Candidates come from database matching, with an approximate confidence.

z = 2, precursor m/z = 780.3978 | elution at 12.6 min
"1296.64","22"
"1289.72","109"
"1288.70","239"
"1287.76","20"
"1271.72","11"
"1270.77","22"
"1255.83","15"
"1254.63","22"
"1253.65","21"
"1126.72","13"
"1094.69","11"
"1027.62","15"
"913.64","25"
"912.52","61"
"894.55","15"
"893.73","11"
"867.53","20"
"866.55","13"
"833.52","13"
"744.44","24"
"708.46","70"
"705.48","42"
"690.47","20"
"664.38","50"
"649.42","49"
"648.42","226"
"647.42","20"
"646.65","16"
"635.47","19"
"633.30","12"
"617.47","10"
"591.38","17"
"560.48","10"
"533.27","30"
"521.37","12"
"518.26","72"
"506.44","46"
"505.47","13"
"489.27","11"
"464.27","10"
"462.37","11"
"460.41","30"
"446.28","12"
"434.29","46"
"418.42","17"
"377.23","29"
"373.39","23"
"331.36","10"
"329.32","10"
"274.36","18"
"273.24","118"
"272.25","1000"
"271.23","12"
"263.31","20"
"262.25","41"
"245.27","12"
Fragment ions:
mz,ion
272.25,y2
1288.70,b10
648.42,b3
1289.72,b10 13C
649.42,b3 13C
434.29,b1
705.48,b4
533.27,b2
1270.77,b10-H2O
Proposed peptide: (+304.21)-EVN(+0.98)GQPVGSDPR
Estimated probability: 98%
Runners-up: n/a
Modifications: an iTRAQ 8-plex tag on the N-terminus and deamidation on N3
Calculated mass: 1558.7894 Da
Precursor error: -5.4 ppm
Share of listed intensity explained: 62%
Observed mass: 1558.781 Da

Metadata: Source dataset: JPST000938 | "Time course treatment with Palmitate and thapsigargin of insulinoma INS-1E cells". The analysed material came from Rattus rattus. Recorded for this sample: material: INS-1E insulinoma cells; strain: INS-1E. The protein sample was treated with trypsin for digestion. Acquisition: CID on LTQ Orbitrap Velos. Low-resolution MS/MS; allow 0.5 m/z on fragment masses.